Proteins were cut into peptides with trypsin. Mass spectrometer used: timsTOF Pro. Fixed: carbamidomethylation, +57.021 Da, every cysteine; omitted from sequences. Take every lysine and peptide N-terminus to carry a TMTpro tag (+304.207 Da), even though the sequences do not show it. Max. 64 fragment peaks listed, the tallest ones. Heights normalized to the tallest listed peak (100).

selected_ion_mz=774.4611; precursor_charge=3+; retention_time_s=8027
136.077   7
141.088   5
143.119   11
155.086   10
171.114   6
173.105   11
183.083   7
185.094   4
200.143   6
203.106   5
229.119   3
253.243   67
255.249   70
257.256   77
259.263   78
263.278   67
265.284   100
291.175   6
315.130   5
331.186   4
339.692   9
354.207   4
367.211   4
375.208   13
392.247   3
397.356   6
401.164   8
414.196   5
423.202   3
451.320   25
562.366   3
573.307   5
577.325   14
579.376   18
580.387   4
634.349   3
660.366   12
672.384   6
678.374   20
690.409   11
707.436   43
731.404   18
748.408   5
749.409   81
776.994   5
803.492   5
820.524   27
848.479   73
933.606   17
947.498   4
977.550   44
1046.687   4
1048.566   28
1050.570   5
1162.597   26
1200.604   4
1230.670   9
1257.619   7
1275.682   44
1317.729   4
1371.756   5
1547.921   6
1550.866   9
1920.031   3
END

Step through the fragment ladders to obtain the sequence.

The 3+ precursor ion, m/z 774.4611, has neutral mass 2320.361 Da.

Start at 19.018 (water plus a proton) and follow the y series from the C-terminus:
y1 451.320: +432.302 = K(+304.21)
y2 579.376: +128.056 = Q
y3 707.436: +128.060 = Q
y4 820.524: +113.088 = L/I
y5 933.606: +113.082 = L/I
y6 1046.687: +113.081 = L/I
Difference between MH+ and the last y ion: 1274.68 = a gap that this step does not resolve

The b series is read from the N-terminus and starts from a proton (1.007):
b1 392.247: +391.240 = S with the terminal +304.21
b3 577.325: +185.078 = a gap that fits A + N, or G + Q (order open)
b4 678.374: +101.049 = T
b5 749.409: +71.035 = A
b6 848.479: +99.070 = V
b8 1048.566: +200.087 = a gap that fits A + E (order open)
b9 1162.597: +114.031 = N
b10 1275.682: +113.085 = L/I

The steps fix S<gap 185.078>TAV<gap 200.087>NLLLLQQK, where a mass stands for residues that they leave open. L stands for leucine or isoleucine, which have the same mass.

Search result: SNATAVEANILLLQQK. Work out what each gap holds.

NA weighs 185.080, for the gap of 185.078.
EA weighs 200.080, for the gap of 200.087.
The whole peptide comes to 2320.361 Da, against 2320.361 measured.

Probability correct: 99%
Interpreted peaks:
y1 +K: 451.320
y2 +Q: 579.376
y3 +Q: 707.436
y4 +L: 820.524
y5 +L: 933.606
y6 +L: 1046.687
y7^2+ +I: 580.387
b1 +S: 392.247
b3 +NA: 577.325
b4 +T: 678.374
b5 +A: 749.409
b6 +V: 848.479
b8 +EA: 1048.566
b9 +N: 1162.597
b10 +I: 1275.682
y3-NH3: 690.409
y4-NH3: 803.492
b4-H2O: 660.366
b5-H2O: 731.404
b11-NH3: 1371.756
internal-EAN: 315.130
internal-VEAN: 414.196